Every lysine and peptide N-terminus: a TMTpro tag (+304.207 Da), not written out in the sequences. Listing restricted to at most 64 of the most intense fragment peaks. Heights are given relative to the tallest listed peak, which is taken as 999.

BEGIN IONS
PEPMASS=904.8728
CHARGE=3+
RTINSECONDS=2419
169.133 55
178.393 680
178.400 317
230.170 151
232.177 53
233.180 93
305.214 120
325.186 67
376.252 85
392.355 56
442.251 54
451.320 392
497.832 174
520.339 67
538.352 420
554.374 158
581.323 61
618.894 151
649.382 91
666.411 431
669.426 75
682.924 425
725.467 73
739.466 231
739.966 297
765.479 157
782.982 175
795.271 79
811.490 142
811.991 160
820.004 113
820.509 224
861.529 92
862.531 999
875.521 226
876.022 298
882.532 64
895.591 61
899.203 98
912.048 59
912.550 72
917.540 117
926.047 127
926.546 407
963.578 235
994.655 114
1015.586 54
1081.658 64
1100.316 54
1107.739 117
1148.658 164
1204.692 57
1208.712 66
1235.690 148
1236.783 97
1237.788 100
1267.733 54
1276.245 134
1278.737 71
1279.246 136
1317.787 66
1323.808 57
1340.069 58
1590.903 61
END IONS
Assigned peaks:
y1+ +K	451.320
y2+ +S	538.352
y3+ +Q	666.411
y4+ +V	765.479
y5+ +P	862.531
y6+ +T	963.578
y8+ +GQ	1148.658
y9+ +S	1235.690
b1+ +A	376.252
b3+ +SK	895.591
b4+ +V	994.655
b4++	497.832
b5+ +L	1107.739
b5++	554.374
b6+ +E	1236.783
b6++	618.894
b7++ +Q	682.924
b8++ +L	739.466
b9++ +S	782.982
b10++ +G	811.490
b11++ +Q	875.521
b12++ +T	926.047
y2-H2O+	520.339
y3-NH3+	649.382
b12-NH3++	917.540
b14-NH3++	1015.586
precursor-NH3+++	899.203
int(PVQ)	325.186
cleaved tag	305.214
b8++ iso1	739.966
b10++ iso1	811.991
b11++ iso1	876.022
b6+ iso1	1237.788
Matches:
  ASKVLEQLSGQTPVQSK | confident
Elemental formula: C101[13C]21H209N25[15N]6O36
Cleavages seen: 15 of 16
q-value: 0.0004
Measured neutral mass: 2711.597 Da

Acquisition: Source organism: Saccharomyces cerevisiae. Sample details: strain: W303; material: cells; genotype: wild type; medium: YEPD (yeast extract, peptone, glucose); method: TMT isobaric labelling. Digestion was done with trypsin. Precursors were fragmented using HCD.